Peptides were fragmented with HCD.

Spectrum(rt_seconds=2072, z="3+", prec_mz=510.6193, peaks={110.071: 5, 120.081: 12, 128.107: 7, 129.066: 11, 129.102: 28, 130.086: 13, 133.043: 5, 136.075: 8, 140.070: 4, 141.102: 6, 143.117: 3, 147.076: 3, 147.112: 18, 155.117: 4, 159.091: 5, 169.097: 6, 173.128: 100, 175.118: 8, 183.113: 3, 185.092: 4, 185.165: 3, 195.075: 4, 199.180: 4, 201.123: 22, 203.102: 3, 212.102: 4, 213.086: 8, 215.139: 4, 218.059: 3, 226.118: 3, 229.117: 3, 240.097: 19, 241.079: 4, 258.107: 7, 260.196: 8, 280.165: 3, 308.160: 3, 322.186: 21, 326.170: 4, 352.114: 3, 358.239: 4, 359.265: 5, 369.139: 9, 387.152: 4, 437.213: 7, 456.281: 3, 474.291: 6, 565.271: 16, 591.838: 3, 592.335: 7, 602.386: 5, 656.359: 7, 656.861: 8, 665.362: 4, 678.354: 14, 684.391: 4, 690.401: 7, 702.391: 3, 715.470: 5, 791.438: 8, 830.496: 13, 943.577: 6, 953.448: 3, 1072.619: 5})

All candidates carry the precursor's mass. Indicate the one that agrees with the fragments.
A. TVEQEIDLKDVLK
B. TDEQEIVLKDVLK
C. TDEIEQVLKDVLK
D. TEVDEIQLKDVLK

Candidate A.

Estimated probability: 99%
Fragment annotation: y1-H2O = 129.102, y1-NH3 = 130.086, y1 = 147.112, a2 = 173.128, b2-H2O = 183.113, b2 = 201.123, internal-VE = 229.117, internal-EQ-H2O = 240.097, internal-EQ = 258.107, y2 = 260.196, y6++ = 358.239, y3 = 359.265, internal-EQE-H2O = 369.139, internal-EQE = 387.152, y4-H2O = 456.281, y4 = 474.291, y10-H2O++ = 591.838, y10-NH3++ = 592.335, y5 = 602.386, y11-H2O++ = 656.359, y11-H2O++ isotope = 656.861, y11++ = 665.362, y6 = 715.470, y7 = 830.496, y8 = 943.577, y9 = 1072.619